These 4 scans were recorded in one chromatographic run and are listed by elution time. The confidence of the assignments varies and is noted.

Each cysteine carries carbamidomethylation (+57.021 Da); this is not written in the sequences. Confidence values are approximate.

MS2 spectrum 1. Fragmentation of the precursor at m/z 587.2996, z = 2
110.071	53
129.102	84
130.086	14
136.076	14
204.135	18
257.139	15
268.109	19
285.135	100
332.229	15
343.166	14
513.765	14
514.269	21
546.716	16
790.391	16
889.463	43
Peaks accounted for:
mz,ion
204.135,y(2)+
332.229,y(3)+
790.391,y(7)+
889.463,y(8)+
513.765,y(9)++
285.135,b(2)+
129.102,y(1)-H2O+
130.086,y(1)-NH3+
257.139,a(2)+
110.071,imm H
What it could be:
1. FHVE(me)EEGKGK: speculative
2. FHVEE(me)EGKGK: speculative
3. FHVEEE(me)GKGK: speculative
Protein match: Phosphoglycerate kinase 1 (PGK1, P00558); Location: 124-133; Organism: Homo sapiens; Neutral mass: 1172.585 Da

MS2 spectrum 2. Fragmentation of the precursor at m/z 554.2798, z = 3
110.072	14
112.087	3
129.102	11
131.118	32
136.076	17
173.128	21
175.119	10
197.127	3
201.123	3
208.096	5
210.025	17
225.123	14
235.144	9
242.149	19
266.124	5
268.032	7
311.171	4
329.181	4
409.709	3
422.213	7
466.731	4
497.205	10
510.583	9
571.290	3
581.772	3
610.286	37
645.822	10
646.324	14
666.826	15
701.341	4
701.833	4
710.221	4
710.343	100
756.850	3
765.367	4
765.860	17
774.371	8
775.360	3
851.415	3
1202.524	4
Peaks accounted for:
mz,ion
175.119,y(1)+
409.709,y(6)++
466.731,y(7)++
581.772,y(9)++
610.286,y(10)++
666.826,y(11)++
710.343,y(12)++
774.371,y(13)++
242.149,b(2)+
329.181,b(3)+
571.290,y(4)-NH3+
701.341,y(12)-H2O++
701.833,y(12)-NH3++
765.367,y(13)-H2O++
765.860,y(13)-NH3++
225.123,b(2)-NH3+
311.171,b(3)-H2O+
173.128,internal SI-CO
201.123,internal SI
112.087,imm R-NH3
What it could be:
1. LQSIGTENTEE(me)NRR: tentative
2. LQSIGTENTEENR(me)R: speculative
3. LQSIGTENTE(me)ENRR: speculative
Protein match: Fructose-bisphosphate aldolase A (ALDOA, P04075); Location: 44-57; Organism: Homo sapiens; Neutral mass: 1659.818 Da

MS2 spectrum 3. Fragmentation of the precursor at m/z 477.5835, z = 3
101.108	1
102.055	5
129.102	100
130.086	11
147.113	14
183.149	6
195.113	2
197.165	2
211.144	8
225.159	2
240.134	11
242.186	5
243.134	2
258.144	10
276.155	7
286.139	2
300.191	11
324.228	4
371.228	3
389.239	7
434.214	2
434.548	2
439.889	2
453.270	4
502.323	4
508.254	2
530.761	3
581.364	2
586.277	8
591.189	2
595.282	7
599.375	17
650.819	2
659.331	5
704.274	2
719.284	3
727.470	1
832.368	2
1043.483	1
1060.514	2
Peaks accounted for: nothing assigned
What it could be: unidentified
Neutral mass: 1429.729 Da

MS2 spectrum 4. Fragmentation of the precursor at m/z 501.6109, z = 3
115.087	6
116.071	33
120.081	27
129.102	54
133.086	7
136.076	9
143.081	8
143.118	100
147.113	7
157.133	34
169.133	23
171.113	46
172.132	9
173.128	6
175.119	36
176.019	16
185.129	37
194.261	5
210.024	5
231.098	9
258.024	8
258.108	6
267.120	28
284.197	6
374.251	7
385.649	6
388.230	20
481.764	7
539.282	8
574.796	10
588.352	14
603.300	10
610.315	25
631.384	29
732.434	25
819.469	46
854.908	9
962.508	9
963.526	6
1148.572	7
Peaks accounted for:
mz,ion
175.119,y(1)+
374.251,y(3)+
631.384,y(6)+
732.434,y(7)+
819.469,y(8)+
962.508,y(9)+
481.764,y(9)++
539.282,y(10)++
1148.572,y(11)+
574.796,y(11)++
610.315,y(12)++
171.113,b(2)+
284.197,b(3)+
143.118,a(2)+
115.087,internal AA-CO
143.081,internal AA
157.133,internal LA-CO
185.129,internal LA
231.098,internal E(me)S
258.108,internal AAD
What it could be:
1. GILAADE(me)STGSIAKR: good
Elemental formula: C63H111N19O23; Intensity explained: 60%; Cleavages seen: 10 of 14; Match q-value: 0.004; Protein match: Fructose-bisphosphate aldolase A (ALDOA, P04075); Location: 29-43; Organism: Homo sapiens; Neutral mass: 1501.811 Da; Stretches of unproven order: G1-I2, G10-I12, A13-K14

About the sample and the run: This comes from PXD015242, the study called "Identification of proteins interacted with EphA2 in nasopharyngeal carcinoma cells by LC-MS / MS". The material is from Homo sapiens. NP-40 lysates of 5-8F cells; anti-EphA2 co-immunoprecipitation with Protein G-Sepharose; SDS-PAGE with Coomassie staining; gel bands excised and in-gel trypsin digested; nanoLC-MS/MS on Q Exactive; Mascot search against Swiss-Prot human. Sample conditions: strain: 5-8F nasopharyngeal carcinoma cell line; material: cell lysate; health: nasopharyngeal carcinoma; extract: anti-EphA2 co-immunoprecipitate, SDS-PAGE in-gel tryptic digest. For digestion, trypsin was used. Tandem mass spectra were obtained on Q Exactive by means of HCD fragmentation.